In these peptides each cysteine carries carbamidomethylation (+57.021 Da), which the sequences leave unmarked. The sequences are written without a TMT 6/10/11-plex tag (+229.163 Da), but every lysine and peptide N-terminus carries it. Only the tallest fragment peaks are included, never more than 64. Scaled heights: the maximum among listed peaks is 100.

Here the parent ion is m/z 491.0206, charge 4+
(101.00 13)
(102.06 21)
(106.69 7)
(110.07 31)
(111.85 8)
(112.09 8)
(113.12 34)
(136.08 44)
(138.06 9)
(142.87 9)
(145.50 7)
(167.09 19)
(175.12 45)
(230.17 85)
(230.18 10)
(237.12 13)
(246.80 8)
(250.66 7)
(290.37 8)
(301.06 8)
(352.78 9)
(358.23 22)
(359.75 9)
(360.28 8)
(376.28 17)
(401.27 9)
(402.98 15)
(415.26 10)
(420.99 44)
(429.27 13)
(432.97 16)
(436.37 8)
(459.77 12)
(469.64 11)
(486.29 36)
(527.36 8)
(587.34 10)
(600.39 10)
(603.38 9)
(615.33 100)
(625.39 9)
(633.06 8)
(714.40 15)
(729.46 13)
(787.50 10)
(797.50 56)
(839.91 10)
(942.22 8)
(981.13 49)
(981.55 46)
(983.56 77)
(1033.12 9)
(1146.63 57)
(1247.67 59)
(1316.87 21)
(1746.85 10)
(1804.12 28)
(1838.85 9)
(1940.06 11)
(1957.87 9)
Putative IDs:
* QAGEVTYADAHKGR [0.99]
Formula: C79[13C]8H139N23[15N]2O26
Mass error: +0.0 ppm
Share of listed intensity explained: 54%
Backbone bonds with an ion: 9 of 13
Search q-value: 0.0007
Source protein: Serine/arginine-rich splicing factor 4 (SRSF4, Q08170)
Protein positions: 126-139
Organism: Homo sapiens
Ion assignments:
m/z 175.12: y1
m/z 797.50: y5
m/z 983.56: y7
m/z 1146.63: y8
m/z 1247.67: y9
m/z 358.23: b1
m/z 429.27: b2
m/z 486.29: b3
m/z 615.33: b4
m/z 714.40: b5
m/z 401.27: a2
m/z 587.34: a4
m/z 102.06: immonium E
m/z 110.07: immonium H
m/z 112.09: immonium R-17
m/z 136.08: immonium Y
m/z 230.17: tag ion

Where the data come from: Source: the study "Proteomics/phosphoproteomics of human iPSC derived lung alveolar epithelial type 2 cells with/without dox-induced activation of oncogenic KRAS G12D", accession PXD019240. The sample derives from Homo sapiens. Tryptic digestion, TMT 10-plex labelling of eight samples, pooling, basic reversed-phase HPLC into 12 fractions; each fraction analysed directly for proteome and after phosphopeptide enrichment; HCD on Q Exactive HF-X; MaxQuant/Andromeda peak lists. The sample: strain: iPSC line with NKX2-1 GFP and SFTPC tdTomato reporters; material: iPSC-derived alveolar epithelial type 2 cells; genotype: doxycycline-inducible KRAS G12D in AAVS1; extract: whole proteome; tmt mix: doxycycline vs vehicle. Peptides were generated by digestion with trypsin. Measurements were performed with Q Exactive HF-X as the instrument. These are deconvoluted peaks, so an ion of higher charge, the precursor included, can appear at its 1+ m/z.